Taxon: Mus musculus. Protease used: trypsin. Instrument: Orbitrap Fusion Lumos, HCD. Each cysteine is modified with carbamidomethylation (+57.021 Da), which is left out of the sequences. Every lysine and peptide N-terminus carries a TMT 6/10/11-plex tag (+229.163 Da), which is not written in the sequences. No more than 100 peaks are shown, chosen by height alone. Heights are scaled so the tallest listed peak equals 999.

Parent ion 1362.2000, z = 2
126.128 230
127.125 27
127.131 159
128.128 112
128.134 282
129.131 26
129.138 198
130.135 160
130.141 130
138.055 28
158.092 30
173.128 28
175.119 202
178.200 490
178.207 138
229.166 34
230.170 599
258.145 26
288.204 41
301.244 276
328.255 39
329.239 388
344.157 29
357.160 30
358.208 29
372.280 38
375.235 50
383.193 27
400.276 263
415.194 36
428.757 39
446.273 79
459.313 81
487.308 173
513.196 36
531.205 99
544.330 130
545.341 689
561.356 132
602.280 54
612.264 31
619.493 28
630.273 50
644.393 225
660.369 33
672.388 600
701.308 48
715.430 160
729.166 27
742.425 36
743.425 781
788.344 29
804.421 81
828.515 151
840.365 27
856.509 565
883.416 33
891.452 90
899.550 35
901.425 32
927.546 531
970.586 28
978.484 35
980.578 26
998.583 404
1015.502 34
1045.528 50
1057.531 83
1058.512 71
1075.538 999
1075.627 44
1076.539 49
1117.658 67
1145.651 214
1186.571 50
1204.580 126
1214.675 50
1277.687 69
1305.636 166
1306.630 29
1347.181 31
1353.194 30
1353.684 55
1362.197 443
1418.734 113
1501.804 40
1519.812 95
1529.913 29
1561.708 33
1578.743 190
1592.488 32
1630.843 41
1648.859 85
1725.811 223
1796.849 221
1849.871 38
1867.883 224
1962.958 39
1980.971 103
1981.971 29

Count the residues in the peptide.
Number of residues: 25.

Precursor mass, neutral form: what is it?
Neutral mass: 2722.385 Da; formula: (m/z − 1.00728) × 2.

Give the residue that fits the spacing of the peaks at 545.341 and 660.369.
The match is aspartate (D): gap 115.028, residue mass 115.027.

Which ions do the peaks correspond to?
175.119 y1, 288.204 y2, 375.235 y3, 446.273 y4, 545.341 y5, 660.369 y6, 804.421 y8, 891.452 y9, 978.484 y10, 1075.538 y11, 1204.580 y12, 1305.636 y13, 1578.743 y15, 1725.811 y16, 1796.849 y17, 1867.883 y18, 1980.971 y19, 329.239 b1, 400.276 b2, 487.308 b3, 544.330 b4, 672.388 b5, 743.425 b6, 856.509 b7, 927.546 b8, 998.583 b9, 1145.651 b10, 1519.812 b13, 1648.859 b14, 158.092 y1-NH3, 358.208 y3-NH3, 1057.531 y11-H2O, 1058.512 y11-NH3, 1186.571 y12-H2O, 1561.708 y15-NH3, 1849.871 y18-H2O, 1962.958 y19-H2O, 980.578 b9-H2O, 1501.804 b13-H2O, 1630.843 b14-H2O, 301.244 a1, 372.280 a2, 459.313 a3, 644.393 a5, 715.430 a6, 828.515 a7, 899.550 a8, 970.586 a9, 1117.658 a10, 1353.194 precursor-H2O^2, 1353.684 precursor-NH3^2, 1362.197 precursor^2, 258.145 internal VAS, 344.157 internal ASGQ, 531.205 internal PSSGSD, 230.170 intact tag, 126.128 reporter ion, 127.125 reporter ion, 127.131 reporter ion, 128.128 reporter ion, 128.134 reporter ion, 129.131 reporter ion, 129.138 reporter ion, 130.135 reporter ion, 130.141 reporter ion, 1076.539 y11+i, 1306.630 y13+i, 1981.971 y19+i

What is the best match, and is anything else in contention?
{"VASGQALAAFCLTEPSSGSDVASIR": "very strong"}

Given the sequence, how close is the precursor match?
Computed m/z 1362.1972, giving +2.0 ppm error.

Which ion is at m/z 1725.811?
The ion y16 gives the peak at m/z 1725.811; it corresponds to the last 16 residues (FCLTEPSSGSDVASIR), charge 1+.